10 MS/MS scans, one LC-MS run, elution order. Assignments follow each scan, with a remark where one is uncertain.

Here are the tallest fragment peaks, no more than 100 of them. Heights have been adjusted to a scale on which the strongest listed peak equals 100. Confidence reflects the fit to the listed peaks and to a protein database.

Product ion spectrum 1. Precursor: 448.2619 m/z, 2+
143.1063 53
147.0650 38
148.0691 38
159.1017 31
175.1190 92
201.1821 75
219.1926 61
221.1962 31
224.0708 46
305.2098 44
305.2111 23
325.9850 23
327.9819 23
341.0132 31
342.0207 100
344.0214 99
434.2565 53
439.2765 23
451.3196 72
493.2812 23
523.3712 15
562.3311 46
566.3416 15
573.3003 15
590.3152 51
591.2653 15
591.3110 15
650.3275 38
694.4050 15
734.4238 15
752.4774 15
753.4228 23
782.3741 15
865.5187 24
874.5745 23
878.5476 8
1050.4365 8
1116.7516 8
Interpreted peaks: nothing assigned
Top candidate: unidentified

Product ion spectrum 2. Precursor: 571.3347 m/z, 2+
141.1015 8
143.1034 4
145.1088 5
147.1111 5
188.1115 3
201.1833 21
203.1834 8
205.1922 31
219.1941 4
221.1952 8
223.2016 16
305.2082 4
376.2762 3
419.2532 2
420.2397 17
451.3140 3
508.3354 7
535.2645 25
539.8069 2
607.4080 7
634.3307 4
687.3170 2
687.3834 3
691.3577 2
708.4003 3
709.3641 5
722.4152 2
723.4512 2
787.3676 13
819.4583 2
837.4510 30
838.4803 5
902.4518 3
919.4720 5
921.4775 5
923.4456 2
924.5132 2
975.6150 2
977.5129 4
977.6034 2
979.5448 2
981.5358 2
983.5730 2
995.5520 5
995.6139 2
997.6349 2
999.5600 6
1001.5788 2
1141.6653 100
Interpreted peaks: nothing assigned
Top candidate: unidentified

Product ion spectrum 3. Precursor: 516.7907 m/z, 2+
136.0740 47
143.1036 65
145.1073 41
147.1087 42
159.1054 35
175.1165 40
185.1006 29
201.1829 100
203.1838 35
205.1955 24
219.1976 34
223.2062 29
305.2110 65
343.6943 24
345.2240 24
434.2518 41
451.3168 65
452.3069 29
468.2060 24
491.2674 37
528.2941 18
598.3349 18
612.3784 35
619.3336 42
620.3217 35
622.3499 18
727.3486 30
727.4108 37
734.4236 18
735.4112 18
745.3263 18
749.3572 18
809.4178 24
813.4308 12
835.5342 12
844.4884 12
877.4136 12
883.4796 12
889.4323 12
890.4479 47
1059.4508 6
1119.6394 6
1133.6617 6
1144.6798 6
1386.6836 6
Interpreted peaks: nothing assigned
Top candidate: unassigned

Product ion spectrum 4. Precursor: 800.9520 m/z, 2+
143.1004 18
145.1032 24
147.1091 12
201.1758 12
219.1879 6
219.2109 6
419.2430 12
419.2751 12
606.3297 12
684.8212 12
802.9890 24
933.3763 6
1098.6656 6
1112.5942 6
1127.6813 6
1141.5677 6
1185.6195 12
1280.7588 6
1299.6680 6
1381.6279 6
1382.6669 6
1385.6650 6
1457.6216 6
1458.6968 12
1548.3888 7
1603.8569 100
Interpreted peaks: nothing assigned
Top candidate: no confident match

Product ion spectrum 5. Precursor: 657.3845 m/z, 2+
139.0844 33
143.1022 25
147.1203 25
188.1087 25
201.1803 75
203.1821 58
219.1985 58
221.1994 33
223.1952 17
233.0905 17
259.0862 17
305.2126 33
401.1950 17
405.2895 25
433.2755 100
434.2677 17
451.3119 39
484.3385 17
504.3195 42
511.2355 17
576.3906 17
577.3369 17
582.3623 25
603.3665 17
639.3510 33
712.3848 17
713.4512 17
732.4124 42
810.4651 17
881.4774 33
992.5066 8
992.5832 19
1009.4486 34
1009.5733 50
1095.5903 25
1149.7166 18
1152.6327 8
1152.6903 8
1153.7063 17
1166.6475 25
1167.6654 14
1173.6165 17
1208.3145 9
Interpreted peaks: nothing assigned
Top candidate: no peptide assigned

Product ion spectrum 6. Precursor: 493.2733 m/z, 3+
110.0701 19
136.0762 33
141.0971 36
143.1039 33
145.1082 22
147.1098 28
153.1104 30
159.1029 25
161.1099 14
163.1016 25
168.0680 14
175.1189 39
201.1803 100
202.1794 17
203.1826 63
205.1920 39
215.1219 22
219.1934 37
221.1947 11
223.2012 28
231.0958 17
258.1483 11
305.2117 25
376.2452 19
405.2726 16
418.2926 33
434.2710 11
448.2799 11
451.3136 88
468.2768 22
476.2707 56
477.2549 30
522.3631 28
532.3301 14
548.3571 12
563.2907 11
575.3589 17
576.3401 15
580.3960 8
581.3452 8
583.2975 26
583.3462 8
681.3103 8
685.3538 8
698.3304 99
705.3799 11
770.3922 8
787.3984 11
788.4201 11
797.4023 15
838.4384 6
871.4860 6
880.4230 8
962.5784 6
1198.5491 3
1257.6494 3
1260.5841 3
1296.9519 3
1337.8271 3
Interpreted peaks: 451.3136: y1, 468.2768: b1, 583.2975: b2, 698.3304: b3, 797.4023: b4, 880.4230: b5-H2O, 136.0762: imm(Y), 305.2117: whole tag
Top candidate: (itraq8)-YDDVTEK(itraq8)
Conf.: 65%
Other candidates: none in contention

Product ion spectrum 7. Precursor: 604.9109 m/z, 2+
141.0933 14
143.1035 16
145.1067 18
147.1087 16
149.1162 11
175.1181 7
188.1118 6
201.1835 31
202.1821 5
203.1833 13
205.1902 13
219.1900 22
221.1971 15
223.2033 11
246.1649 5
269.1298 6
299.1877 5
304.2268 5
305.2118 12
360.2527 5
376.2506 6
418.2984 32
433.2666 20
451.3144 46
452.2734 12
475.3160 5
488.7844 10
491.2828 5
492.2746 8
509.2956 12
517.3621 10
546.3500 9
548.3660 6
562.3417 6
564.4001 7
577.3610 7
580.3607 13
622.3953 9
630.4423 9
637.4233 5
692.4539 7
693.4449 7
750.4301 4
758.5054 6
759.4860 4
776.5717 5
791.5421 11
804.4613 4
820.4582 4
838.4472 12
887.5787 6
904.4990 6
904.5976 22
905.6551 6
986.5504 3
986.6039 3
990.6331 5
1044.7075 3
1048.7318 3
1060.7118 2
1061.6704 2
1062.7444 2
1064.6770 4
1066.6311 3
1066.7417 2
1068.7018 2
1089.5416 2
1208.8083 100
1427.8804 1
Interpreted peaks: nothing assigned
Top candidate: unknown

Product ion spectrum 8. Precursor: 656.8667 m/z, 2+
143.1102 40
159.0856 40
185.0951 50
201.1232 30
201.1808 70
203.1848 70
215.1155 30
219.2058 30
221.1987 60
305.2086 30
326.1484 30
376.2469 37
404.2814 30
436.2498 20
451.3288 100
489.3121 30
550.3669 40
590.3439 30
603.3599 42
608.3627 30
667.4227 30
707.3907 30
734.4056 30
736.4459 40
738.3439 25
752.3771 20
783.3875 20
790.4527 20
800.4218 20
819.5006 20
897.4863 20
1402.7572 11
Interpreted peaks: nothing assigned
Top candidate: unidentified

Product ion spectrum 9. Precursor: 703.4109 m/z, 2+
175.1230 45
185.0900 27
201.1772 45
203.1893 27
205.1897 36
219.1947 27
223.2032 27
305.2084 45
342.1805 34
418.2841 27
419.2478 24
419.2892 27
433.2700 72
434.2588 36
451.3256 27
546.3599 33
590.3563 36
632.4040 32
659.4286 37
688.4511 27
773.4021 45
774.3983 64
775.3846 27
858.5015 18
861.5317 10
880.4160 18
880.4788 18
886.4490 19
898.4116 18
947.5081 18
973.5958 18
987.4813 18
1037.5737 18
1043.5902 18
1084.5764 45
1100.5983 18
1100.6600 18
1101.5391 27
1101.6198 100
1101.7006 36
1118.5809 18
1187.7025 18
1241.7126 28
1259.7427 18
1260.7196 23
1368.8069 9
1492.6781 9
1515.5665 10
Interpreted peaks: nothing assigned
Top candidate: no confident match

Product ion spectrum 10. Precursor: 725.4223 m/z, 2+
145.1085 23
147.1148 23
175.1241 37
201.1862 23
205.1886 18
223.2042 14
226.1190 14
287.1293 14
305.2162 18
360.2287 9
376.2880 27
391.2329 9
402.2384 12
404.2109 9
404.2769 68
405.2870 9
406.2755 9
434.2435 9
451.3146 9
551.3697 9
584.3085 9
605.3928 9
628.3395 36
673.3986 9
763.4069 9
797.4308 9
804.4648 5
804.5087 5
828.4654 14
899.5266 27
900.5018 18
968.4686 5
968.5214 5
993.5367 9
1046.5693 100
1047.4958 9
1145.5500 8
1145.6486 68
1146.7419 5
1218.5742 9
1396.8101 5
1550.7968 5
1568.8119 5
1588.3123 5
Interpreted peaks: nothing assigned
Top candidate: not identified

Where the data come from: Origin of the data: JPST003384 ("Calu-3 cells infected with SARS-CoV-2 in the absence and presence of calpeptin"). This sample is of Homo sapiens origin. Experimental condition: strain: Calu-3; material: cells. Proteins were subjected to digestion with trypsin. Instrument of acquisition: TripleTOF 5600.